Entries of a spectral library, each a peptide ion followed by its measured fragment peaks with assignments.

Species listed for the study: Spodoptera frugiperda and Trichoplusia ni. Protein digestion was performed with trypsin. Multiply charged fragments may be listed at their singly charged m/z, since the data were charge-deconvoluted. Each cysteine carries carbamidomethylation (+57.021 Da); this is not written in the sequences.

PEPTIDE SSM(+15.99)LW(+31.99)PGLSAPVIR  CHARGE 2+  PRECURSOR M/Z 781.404
moz = 147.112 int = 1; moz = 175.118 int = 2 id = y1; moz = 186.089 int = 3; moz = 197.129 int = 1 id = PV internal
moz = 202.050 int = 2; moz = 222.603 int = 1; moz = 223.076 int = 1; moz = 233.131 int = 1 id = M(+15.99)L-CO internal
moz = 240.098 int = 2; moz = 241.129 int = 1; moz = 255.650 int = 1; moz = 258.108 int = 1 id = b3-CH4SO
moz = 261.127 int = 2 id = M(+15.99)L internal; moz = 263.071 int = 2; moz = 269.764 int = 1; moz = 304.095 int = 2 id = b3-H2O
moz = 314.550 int = 1; moz = 322.107 int = 13 id = b3; moz = 333.125 int = 1; moz = 366.141 int = 1
moz = 407.198 int = 2 id = a4; moz = 430.145 int = 1; moz = 435.189 int = 2 id = b4; moz = 467.302 int = 2 id = y4-NH3
moz = 479.197 int = 2 id = M(+15.99)LW(+31.99) internal; moz = 484.326 int = 5 id = y4; moz = 555.364 int = 2 id = y5; moz = 625.271 int = 1 id = a5
moz = 642.399 int = 9 id = y6; moz = 653.256 int = 2 id = b5; moz = 657.321 int = 1; moz = 729.455 int = 1
moz = 800.486 int = 2; moz = 812.505 int = 5 id = y8; moz = 901.544 int = 2; moz = 909.553 int = 100 id = y9
moz = 1015.592 int = 9; moz = 1016.583 int = 6; moz = 1110.598 int = 10 id = y10-NH3; moz = 1127.624 int = 14 id = y10
moz = 1230.687 int = 1; moz = 1240.711 int = 11 id = y11; moz = 1260.859 int = 2
Certainty: strong, 90%

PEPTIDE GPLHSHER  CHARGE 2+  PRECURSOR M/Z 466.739
moz = 120.081 int = 2; moz = 127.078 int = 1; moz = 127.087 int = 21 id = a2; moz = 129.102 int = 13
moz = 134.471 int = 2; moz = 136.076 int = 4; moz = 147.113 int = 4; moz = 150.067 int = 3
moz = 155.082 int = 28 id = b2; moz = 157.098 int = 3; moz = 159.092 int = 4; moz = 175.120 int = 17 id = y1
moz = 181.061 int = 2; moz = 183.147 int = 2; moz = 185.164 int = 2; moz = 211.143 int = 2 id = PL internal
moz = 216.098 int = 10; moz = 225.099 int = 4 id = HS internal; moz = 228.171 int = 4; moz = 250.156 int = 3 id = b3-H2O
moz = 261.432 int = 2; moz = 265.762 int = 2; moz = 268.163 int = 2 id = b3; moz = 292.182 int = 2
moz = 304.161 int = 2 id = y2; moz = 324.155 int = 10 id = y5-H2O++; moz = 361.028 int = 3; moz = 363.026 int = 3
moz = 376.372 int = 2; moz = 377.230 int = 4 id = a4; moz = 386.217 int = 2; moz = 389.701 int = 3 id = y6++
moz = 405.225 int = 5 id = b4; moz = 441.220 int = 10 id = y3; moz = 492.250 int = 3; moz = 528.253 int = 56 id = y4
moz = 562.282 int = 3; moz = 563.284 int = 5; moz = 665.312 int = 100 id = y5; moz = 676.368 int = 4
moz = 716.428 int = 7; moz = 775.436 int = 2; moz = 778.398 int = 34 id = y6; moz = 794.396 int = 3
moz = 798.409 int = 3; moz = 875.447 int = 13 id = y7; moz = 914.463 int = 11; moz = 932.469 int = 71 id = precursor
Certainty: very strong, 99%

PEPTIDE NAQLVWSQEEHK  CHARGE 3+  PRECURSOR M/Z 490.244
moz = 120.081 int = 9; moz = 129.102 int = 6 id = y1-H2O; moz = 130.066 int = 6; moz = 141.066 int = 11
moz = 147.113 int = 10 id = y1; moz = 158.092 int = 34 id = a2; moz = 159.091 int = 39 id = immonium W; moz = 175.120 int = 19
moz = 178.187 int = 6; moz = 185.166 int = 10; moz = 186.088 int = 20 id = b2; moz = 187.144 int = 19
moz = 197.129 int = 30; moz = 200.103 int = 24; moz = 200.638 int = 31; moz = 214.154 int = 7
moz = 215.139 int = 39; moz = 228.098 int = 7; moz = 243.134 int = 20; moz = 284.171 int = 10 id = y2
moz = 314.144 int = 20 id = b3; moz = 323.171 int = 6; moz = 327.144 int = 5 id = y5-NH3++; moz = 372.537 int = 5
moz = 377.713 int = 7; moz = 395.205 int = 7 id = y3-H2O; moz = 400.266 int = 40; moz = 400.983 int = 8
moz = 401.984 int = 70; moz = 416.707 int = 8; moz = 418.996 int = 24; moz = 419.996 int = 65
moz = 442.236 int = 19; moz = 451.241 int = 7; moz = 463.707 int = 7 id = y7-NH3++; moz = 472.215 int = 10 id = y7++
moz = 484.938 int = 7; moz = 507.785 int = 31; moz = 542.265 int = 8 id = y4; moz = 549.302 int = 5
moz = 585.295 int = 7; moz = 605.854 int = 7; moz = 614.845 int = 47; moz = 635.794 int = 6
moz = 652.307 int = 7 id = y5-H2O; moz = 653.290 int = 8 id = y5-NH3; moz = 670.319 int = 11 id = y5; moz = 716.352 int = 8
moz = 737.381 int = 6; moz = 739.336 int = 7 id = y6-H2O; moz = 757.349 int = 80 id = y6; moz = 772.426 int = 19
moz = 813.855 int = 6; moz = 829.435 int = 7; moz = 850.418 int = 37; moz = 901.475 int = 24
moz = 925.409 int = 7 id = y7-H2O; moz = 929.073 int = 6; moz = 943.429 int = 100 id = y7; moz = 1042.495 int = 37 id = y8
moz = 1052.486 int = 11; moz = 1053.521 int = 9; moz = 1115.607 int = 71; moz = 1165.565 int = 8
Certainty: very strong, 99%

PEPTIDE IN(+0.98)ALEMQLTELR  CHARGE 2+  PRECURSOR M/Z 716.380
moz = 120.081 int = 13; moz = 127.696 int = 7; moz = 147.423 int = 12; moz = 157.724 int = 8
moz = 175.119 int = 9 id = y1; moz = 229.117 int = 9 id = b2; moz = 239.727 int = 8; moz = 274.185 int = 9
moz = 288.202 int = 10 id = y2; moz = 296.656 int = 10; moz = 300.154 int = 18 id = b3; moz = 389.292 int = 9
moz = 681.409 int = 10; moz = 759.432 int = 19 id = y6; moz = 890.479 int = 57 id = y7; moz = 915.442 int = 10
moz = 1003.445 int = 10; moz = 1019.521 int = 100 id = y8; moz = 1132.603 int = 40 id = y9; moz = 1318.676 int = 27 id = y11
Certainty: very strong, 99%

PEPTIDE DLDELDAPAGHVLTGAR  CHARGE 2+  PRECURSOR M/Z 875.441
moz = 175.119 int = 1 id = y1; moz = 178.210 int = 2; moz = 201.124 int = 11 id = a2; moz = 217.082 int = 1 id = DE-CO internal
moz = 229.119 int = 11 id = b2; moz = 245.077 int = 14 id = DE internal; moz = 303.176 int = 3 id = y3; moz = 340.152 int = 2 id = LDE-H2O internal
moz = 344.145 int = 18 id = b3; moz = 358.161 int = 7 id = LDE internal; moz = 363.180 int = 1 id = PAGH internal; moz = 386.157 int = 1
moz = 404.228 int = 5 id = y4; moz = 415.186 int = 1; moz = 445.195 int = 3 id = a4; moz = 455.178 int = 3 id = b4-H2O
moz = 462.242 int = 1; moz = 473.187 int = 16 id = b4; moz = 499.199 int = 1; moz = 517.311 int = 7 id = y5
moz = 530.212 int = 1; moz = 541.239 int = 1; moz = 586.276 int = 2 id = b5; moz = 616.378 int = 5 id = y6
moz = 659.250 int = 2; moz = 703.874 int = 1 id = y14++; moz = 727.330 int = 1; moz = 753.437 int = 5 id = y7
moz = 810.462 int = 8 id = y8; moz = 881.498 int = 5 id = y9; moz = 961.531 int = 3 id = y10-NH3; moz = 978.549 int = 100 id = y10
moz = 1049.586 int = 45 id = y11; moz = 1147.603 int = 1; moz = 1164.615 int = 44 id = y12; moz = 1277.697 int = 14 id = y13
moz = 1521.760 int = 5 id = y15
Certainty: very strong, 99%